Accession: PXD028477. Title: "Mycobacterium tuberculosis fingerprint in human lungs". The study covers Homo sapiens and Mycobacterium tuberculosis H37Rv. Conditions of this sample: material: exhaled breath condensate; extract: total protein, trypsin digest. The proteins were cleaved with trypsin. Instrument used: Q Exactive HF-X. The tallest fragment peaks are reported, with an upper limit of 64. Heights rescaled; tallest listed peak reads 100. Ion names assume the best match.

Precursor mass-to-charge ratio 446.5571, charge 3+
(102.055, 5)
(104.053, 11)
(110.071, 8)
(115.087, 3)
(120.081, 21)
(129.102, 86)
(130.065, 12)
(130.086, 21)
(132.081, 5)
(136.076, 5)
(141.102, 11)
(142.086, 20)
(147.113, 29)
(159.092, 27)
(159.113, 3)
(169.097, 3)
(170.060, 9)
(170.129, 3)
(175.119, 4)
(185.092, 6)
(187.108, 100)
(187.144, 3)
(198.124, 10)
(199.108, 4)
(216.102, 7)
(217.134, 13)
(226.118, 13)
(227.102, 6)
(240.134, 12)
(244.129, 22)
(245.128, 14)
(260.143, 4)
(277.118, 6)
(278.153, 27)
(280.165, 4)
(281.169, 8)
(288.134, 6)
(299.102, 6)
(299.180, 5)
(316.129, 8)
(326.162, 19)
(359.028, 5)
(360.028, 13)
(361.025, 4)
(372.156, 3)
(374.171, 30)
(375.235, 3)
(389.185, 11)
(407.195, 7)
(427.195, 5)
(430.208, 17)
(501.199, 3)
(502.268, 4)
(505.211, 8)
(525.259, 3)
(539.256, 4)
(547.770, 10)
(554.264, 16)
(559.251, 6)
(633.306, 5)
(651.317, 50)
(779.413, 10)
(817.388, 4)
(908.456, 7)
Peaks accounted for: 102.055 (immonium E); 104.053 (immonium M); 120.081 (immonium F); 129.102 (y1-H2O); 130.086 (y1-NH3); 147.113 (y1); 159.092 (immonium W); 217.134 (internal PF-CO); 226.118 (b2-H2O); 227.102 (b2-NH3); 244.129 (b2); 245.128 (internal PF); 260.143 (y2-H2O); 277.118 (internal FE); 278.153 (y2); 288.134 (internal WE-CO); 316.129 (internal WE); 326.162 (y5++); 374.171 (internal PFE); 389.185 (y3-H2O); 407.195 (y3); 430.208 (b3); 502.268 (internal EKPF); 505.211 (internal PFEM); 539.256 (y8-NH3++); 547.770 (y8++); 554.264 (y4); 559.251 (b4); 633.306 (y5-H2O); 651.317 (y5); 779.413 (y6); 908.456 (y7)
Candidate sequences:
1. GK[Carboxymethyl]WEKPFEMK (moderate)